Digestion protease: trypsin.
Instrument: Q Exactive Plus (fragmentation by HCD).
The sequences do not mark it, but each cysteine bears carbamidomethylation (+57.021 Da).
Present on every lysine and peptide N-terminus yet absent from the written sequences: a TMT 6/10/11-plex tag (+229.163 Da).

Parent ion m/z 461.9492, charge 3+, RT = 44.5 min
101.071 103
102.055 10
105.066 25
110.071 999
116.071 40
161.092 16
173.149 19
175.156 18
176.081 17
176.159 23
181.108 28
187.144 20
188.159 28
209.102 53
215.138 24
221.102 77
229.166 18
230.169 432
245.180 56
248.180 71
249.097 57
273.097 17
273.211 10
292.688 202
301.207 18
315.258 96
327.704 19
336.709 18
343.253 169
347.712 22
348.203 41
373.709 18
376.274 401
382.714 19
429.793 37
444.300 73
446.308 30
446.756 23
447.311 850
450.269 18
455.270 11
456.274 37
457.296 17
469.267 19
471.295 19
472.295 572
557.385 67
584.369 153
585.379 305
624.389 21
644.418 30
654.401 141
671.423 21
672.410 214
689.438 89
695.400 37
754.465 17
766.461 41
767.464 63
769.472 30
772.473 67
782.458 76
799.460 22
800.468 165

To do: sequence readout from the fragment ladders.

The precursor appears at m/z 461.9492 with charge 3+; its neutral mass is 1382.826 Da.

y series, C-terminal end first, starting from the mass of water plus a proton (19.018):
y1 376.274: +357.256 = K(+229.16)
y2 447.311: +71.037 = A
y3 584.369: +137.058 = H
y5 799.460: +215.091 = a gap consistent with N + T, or Q + S
Subtract the last y ion from the whole peptide (MH+): 584.37 = a stretch that the mass alone does not identify

b series read N-terminus first; origin at a proton (1.007):
b1 343.253: +342.246 = L/I with the terminal +229.16
b2 472.295: +129.042 = E
b3 585.379: +113.084 = L/I
b4 672.410: +87.031 = S
b5 800.468: +128.058 = Q
How far from the last b ion to MH+ minus water? 565.35 = a stretch that the mass alone does not identify

The peptide comes out as IEISQHAK, calculated mass 1382.829 Da. Caveat: nothing in these steps tells L from I.

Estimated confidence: near certain
Assignments: imm(H) = 110.07 | y2 = 447.31 | b2 = 472.30 | whole tag = 230.17 | y1 = 376.27 | b3 = 585.38 | b4 = 672.41 | y3++ = 292.69 | b1 = 343.25 | b5 = 800.47 | y3 = 584.37 | b4-H2O = 654.40 | imm(Q) = 101.07 | a1 = 315.26 | b5-H2O = 782.46 | a2 = 444.30 | a5 = 772.47 | a3 = 557.39 | HA internal = 209.10 | y4-NH3++ = 348.20 | y4-NH3 = 695.40 | precursor-NH3+++ = 456.27 | a4 = 644.42 | HA-CO internal = 181.11 | y5 = 799.46 | b6++ = 469.27 | imm(E) = 102.06